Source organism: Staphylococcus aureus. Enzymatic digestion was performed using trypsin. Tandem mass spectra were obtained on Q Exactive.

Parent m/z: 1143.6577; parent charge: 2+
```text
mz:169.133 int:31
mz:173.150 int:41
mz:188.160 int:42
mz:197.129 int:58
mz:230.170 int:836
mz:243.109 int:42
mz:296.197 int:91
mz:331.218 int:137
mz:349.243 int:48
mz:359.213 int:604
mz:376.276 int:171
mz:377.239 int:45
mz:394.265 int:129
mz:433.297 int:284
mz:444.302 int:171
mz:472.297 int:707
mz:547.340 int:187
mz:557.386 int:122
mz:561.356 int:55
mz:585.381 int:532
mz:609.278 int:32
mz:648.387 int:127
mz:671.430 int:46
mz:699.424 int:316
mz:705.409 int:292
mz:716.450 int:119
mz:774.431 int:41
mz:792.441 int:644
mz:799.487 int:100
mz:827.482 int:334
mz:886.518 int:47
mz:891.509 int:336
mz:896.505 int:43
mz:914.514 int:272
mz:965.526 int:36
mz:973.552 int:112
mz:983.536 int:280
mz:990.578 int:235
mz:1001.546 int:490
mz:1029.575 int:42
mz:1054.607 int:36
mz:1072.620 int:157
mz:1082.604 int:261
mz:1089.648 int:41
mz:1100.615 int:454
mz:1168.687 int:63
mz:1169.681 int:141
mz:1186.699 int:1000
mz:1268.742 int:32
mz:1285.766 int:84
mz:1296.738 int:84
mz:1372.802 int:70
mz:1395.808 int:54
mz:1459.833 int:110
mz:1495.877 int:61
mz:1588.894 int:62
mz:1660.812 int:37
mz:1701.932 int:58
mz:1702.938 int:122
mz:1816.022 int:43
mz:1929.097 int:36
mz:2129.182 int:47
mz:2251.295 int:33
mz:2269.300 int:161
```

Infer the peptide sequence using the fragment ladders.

Taking the precursor at m/z 1143.6577 with its charge of 2+, we get a neutral mass of 2285.301 Da.

y ions: C-terminus first, starting mass water plus a proton (19.018):
y1 376.276: +357.258 = K(+229.16)
y2 433.297: +57.021 = G
y3 547.340: +114.043 = N
y4 648.387: +101.047 = T
y5 705.409: +57.022 = G
y6 792.441: +87.032 = S
y7 891.509: +99.068 = V
y8 990.578: +99.069 = V
y9 1089.648: +99.070 = V
y10 1186.699: +97.051 = P
y11 1285.766: +99.067 = V
y12 1372.802: +87.036 = S
y13 1459.833: +87.031 = S
y15 1701.932: +242.099 = possibly N + Q
MH+ minus the last y ion: 584.38 = a gap, not read here

With a proton (1.007) as the starting point, the b ladder from the N-terminus reads:
b1 359.213: +358.206 = E with the terminal +229.16
b2 472.297: +113.084 = L/I
b3 585.381: +113.084 = L/I
b4 699.424: +114.043 = N
b5 827.482: +128.058 = Q
b6 914.514: +87.032 = S
b7 1001.546: +87.032 = S
b8 1100.615: +99.069 = V
b10 1296.738: +196.123 = possibly P + V
b11 1395.808: +99.070 = V

Calculated mass 2285.300 Da; matched peptide [+229.1629]-ELINQSSVPVVVSGTNGK[+229.1629]. Note that the steps do not separate L from I.

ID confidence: 99%
Peak annotations:
| m/z | ion |
|---|---|
| 376.276 | y(1) |
| 433.297 | y(2) |
| 547.340 | y(3) |
| 648.387 | y(4) |
| 705.409 | y(5) |
| 792.441 | y(6) |
| 891.509 | y(7) |
| 990.578 | y(8) |
| 1089.648 | y(9) |
| 1186.699 | y(10) |
| 1285.766 | y(11) |
| 1372.802 | y(12) |
| 1459.833 | y(13) |
| 1701.932 | y(15) |
| 359.213 | b(1) |
| 472.297 | b(2) |
| 585.381 | b(3) |
| 699.424 | b(4) |
| 827.482 | b(5) |
| 914.514 | b(6) |
| 1001.546 | b(7) |
| 1100.615 | b(8) |
| 1296.738 | b(10) |
| 1395.808 | b(11) |
| 774.431 | y(6)-H2O |
| 973.552 | y(8)-NH3 |
| 1072.620 | y(9)-NH3 |
| 1168.687 | y(10)-H2O |
| 1169.681 | y(10)-NH3 |
| 1268.742 | y(11)-NH3 |
| 896.505 | b(6)-H2O |
| 983.536 | b(7)-H2O |
| 1082.604 | b(8)-H2O |
| 331.218 | a(1) |
| 444.302 | a(2) |
| 557.386 | a(3) |
| 671.430 | a(4) |
| 799.487 | a(5) |
| 886.518 | a(6) |
| 169.133 | int(VP-CO) |
| 197.129 | int(VP) |
| 243.109 | int(NQ) |
| 296.197 | int(VPV) |
| 230.170 | whole tag |